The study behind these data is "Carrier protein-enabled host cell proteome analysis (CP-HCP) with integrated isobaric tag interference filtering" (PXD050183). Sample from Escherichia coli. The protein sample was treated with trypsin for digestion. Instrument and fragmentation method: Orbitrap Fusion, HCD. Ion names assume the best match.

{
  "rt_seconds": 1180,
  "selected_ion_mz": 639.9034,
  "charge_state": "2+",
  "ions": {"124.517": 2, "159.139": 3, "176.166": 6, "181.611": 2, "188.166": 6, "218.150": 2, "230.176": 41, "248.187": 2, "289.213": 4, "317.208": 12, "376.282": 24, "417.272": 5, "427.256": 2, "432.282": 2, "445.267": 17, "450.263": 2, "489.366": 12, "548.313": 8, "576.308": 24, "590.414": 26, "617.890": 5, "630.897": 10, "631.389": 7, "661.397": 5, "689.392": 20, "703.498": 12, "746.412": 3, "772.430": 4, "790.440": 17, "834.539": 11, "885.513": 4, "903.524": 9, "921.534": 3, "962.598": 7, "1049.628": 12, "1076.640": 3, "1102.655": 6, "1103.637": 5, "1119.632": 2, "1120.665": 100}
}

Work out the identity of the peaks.
ion	m/z
a1	289.21
b1	317.21
y1	376.28
a2	417.27
b2-H2O	427.26
b2	445.27
y2	489.37
a3	548.31
b3	576.31
y3	590.41
precursor-H2O^2+	630.90
precursor-NH3^2+	631.39
a4	661.40
b4	689.39
y4	703.50
b5-H2O	772.43
b5	790.44
y5	834.54
b6-H2O	885.51
b6	903.52
y6	962.60

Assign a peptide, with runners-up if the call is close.
[+229.1629]-SQMITLK[+229.1629]
Chance of being right: 0.99

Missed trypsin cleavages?
Zero missed sites.